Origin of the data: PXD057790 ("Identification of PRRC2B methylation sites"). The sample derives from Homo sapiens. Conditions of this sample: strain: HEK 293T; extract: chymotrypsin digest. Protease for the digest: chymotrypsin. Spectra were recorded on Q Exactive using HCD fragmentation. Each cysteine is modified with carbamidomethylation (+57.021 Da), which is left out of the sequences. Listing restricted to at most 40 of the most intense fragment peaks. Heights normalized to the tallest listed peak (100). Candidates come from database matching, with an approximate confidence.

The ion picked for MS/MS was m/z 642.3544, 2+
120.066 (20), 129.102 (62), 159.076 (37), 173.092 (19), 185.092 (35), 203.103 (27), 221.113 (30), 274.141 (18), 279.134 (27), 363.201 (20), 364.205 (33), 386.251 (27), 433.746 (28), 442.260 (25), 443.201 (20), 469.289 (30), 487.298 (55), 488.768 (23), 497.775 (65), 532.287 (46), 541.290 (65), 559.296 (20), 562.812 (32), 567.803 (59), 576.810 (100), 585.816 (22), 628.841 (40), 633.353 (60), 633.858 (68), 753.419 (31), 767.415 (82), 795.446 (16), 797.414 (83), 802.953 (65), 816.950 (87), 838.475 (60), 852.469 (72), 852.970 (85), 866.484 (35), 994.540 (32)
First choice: RTKTPGPGAQSAL
Estimated probability: 0.99
Matched intensity: 47%
Species: Homo sapiens
Neutral mass: 1282.694 Da
Termini: one end was not made by the enzyme
Order taken from the database: R1-K3, P5-G8
Labelled peaks:
159.08  internal-SA
386.25  b3
433.75  b9^2+
469.29  b4-H2O
487.30  b4
488.77  b10-H2O^2+
497.78  b10^2+
532.29  b11-H2O^2+
541.29  b11^2+
567.80  b12-H2O^2+
576.81  b12^2+
633.35  precursor-H2O^2+
633.86  precursor-H2O^2+ M+1
795.45  b8
797.41  y9
866.48  b9
994.54  b10